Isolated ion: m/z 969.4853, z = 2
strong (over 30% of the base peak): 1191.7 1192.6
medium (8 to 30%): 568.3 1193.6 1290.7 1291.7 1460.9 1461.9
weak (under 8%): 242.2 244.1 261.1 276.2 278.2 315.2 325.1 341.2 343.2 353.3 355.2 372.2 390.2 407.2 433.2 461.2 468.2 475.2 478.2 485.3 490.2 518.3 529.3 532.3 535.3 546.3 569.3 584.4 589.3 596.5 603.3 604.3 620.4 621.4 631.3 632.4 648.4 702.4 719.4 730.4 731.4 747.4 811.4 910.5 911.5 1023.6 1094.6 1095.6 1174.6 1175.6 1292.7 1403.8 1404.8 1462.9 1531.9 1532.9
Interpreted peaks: 1191.7 is y10+; 1192.6 is y10+ isotope; 1290.7 is y11+; 1291.7 is y11+ isotope; 568.3 is y4+; 1460.9 is y13+; 1461.9 is y13+ isotope; 910.5 is y7+; 407.2 is b3+; 631.3 is b6-NH3+; 1531.9 is y14+; 278.2 is b2+; 648.4 is b6+; 620.4 is a6+; 1532.9 is y14+ isotope; 730.4 is b7-NH3+; 518.3 is b5-NH3+; 1023.6 is y8+; 461.2 is b4-NH3+; 276.2 is y2+; 811.4 is y6+; 747.4 is b7+; 702.4 is y12++; 1174.6 is y10-NH3+; 1094.6 is y9+; 569.3 is y4+ isotope; 911.5 is y7+ isotope; 1403.8 is y12+; 390.2 is b3-NH3+; 596.5 is y10++; 535.3 is b5+; 731.4 is b7-NH3+ isotope; 261.1 is b2-NH3+; 632.4 is b6-NH3+ isotope; 1175.6 is y10-NH3+ isotope; 1095.6 is y9+ isotope
Proposed peptide: YNEAGLVPAIVQDYETR, probability 0.99
Intensity explained: 79% | Neutral mass: 1936.956 Da | Order not fixed by the main ion series: Y1-N2, Q12-D13, Y14-E15, T16-R17

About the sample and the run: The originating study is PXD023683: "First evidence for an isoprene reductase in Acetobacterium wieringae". Experimental condition: organism: enrichment culture (Acetobacterium wieringae and Comamonas sp.); material: cells; medium: H2/bicarbonate minimal medium; treatment: no isoprene; time: 10 days. Digestion was done with trypsin. Fragment spectra were generated by HCD and measured on Orbitrap Fusion Lumos. Fragment tolerance: 0.5 m/z.